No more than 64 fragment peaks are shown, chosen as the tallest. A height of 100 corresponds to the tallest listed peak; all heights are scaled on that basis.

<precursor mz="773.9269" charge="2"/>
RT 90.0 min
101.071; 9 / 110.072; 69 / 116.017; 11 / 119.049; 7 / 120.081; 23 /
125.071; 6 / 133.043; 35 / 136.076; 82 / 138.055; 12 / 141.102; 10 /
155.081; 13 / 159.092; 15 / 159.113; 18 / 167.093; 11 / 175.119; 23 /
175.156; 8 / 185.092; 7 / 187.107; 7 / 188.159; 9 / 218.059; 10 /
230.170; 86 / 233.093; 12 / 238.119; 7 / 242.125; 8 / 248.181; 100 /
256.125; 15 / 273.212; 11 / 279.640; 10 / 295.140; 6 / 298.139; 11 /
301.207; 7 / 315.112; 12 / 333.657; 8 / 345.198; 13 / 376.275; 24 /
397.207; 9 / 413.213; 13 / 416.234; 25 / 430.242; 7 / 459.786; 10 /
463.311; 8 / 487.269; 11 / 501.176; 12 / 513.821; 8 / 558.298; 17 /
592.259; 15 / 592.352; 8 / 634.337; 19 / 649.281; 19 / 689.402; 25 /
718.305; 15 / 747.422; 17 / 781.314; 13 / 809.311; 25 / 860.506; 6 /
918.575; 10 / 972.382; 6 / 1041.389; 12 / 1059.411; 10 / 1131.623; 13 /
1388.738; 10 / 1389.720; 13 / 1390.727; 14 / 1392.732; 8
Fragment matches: 175.119 = y1, 430.242 = y4, 558.298 = y6, 1131.623 = y11, 301.207 = b1, 416.234 = b2, 487.269 = b3, 634.337 = b4, 747.422 = b5, 860.506 = b6, 413.213 = y4-NH3, 273.212 = a1, 120.081 = imm(F), 230.170 = tag ion
Top candidate: (tmt)-ADAFLLEGAPSAR
Probability: 0.99
Other possibilities: none
Modified residues: a TMT 6/10/11-plex tag on the N-terminus | Molecular formula: C66[13C]4H112N17[15N]O21 | Error: +2.5 ppm | Bonds covered: 9 of 12 | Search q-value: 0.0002 | Observed mass: 1545.839 Da

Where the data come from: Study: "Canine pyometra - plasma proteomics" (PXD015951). Sampled organism(s): Canis lupus familiaris. The sample: material: blood plasma. Proteolysis: trypsin. The spectra were recorded on Q Exactive Plus.